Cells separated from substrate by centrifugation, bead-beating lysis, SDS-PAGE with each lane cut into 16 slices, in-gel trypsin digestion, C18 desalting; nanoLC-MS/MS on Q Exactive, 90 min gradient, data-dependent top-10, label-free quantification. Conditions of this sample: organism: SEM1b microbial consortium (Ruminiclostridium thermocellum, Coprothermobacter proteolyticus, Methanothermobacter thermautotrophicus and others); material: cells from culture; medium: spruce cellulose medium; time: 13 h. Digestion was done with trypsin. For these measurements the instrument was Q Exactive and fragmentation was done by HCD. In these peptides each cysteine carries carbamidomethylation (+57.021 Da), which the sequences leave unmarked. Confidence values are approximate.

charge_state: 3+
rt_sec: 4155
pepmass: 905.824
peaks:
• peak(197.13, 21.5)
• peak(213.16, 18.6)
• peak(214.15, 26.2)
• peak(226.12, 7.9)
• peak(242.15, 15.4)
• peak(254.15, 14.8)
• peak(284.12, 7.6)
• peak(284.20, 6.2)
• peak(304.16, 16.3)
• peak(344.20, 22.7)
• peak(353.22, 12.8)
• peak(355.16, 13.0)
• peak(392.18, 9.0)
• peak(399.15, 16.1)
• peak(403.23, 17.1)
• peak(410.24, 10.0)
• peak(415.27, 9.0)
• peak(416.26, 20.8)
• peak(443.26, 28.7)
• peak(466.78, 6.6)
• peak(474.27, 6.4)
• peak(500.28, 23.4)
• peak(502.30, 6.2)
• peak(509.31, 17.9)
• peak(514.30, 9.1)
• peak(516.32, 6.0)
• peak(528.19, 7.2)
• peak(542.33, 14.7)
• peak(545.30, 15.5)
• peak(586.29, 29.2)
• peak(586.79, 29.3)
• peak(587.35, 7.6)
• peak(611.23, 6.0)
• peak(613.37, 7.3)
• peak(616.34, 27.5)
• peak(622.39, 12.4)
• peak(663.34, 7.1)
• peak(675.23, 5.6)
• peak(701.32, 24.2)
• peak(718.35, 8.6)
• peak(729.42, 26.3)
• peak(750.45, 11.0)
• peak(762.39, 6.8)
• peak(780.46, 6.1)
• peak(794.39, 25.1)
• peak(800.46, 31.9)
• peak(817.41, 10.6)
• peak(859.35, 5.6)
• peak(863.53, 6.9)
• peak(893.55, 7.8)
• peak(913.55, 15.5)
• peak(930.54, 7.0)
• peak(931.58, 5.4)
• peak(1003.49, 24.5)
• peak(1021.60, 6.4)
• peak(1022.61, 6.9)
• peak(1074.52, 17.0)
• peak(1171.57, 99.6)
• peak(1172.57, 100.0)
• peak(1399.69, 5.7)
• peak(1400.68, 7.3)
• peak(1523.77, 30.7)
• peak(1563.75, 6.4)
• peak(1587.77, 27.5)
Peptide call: VLW[Trp->Kynurenin]IAPVFVVPGEDEM[Oxidation]LALAEGALR
How sure: 80%
Alternative assignments: VLW[Trp->Kynurenin]IAPVFVVP[Oxidation]GEDEMLALAEGALR - 10%
The peaks do not settle the modification site.
Protein: Probable butyrate kinase (buk, B5Y8N2); Protein's organism: Coprothermobacter proteolyticus; Observed mass: 2714.450 Da
Annotation (first sequence): b2+ 213.16; int GAL 242.15; int VPG 254.15; int PGE 284.12; int PVF 344.20; int VVPG 353.22; int PGED 399.15; b3+ 403.23; y4+ 416.26; int PVFV 443.26; b4+ 516.32; int PGEDE 528.19; int PVFVV 542.33; y5+ 545.30; b5+ 587.35; y6+ 616.34; int PGEDEM[Oxidation] 675.23; y7+ 729.42; y15-CH4SO++ 762.39; y15++ 794.39; y8+ 800.46; y9+ 913.55; b8+ 930.54; y15-CH4SO+ 1523.77; y15+ 1587.77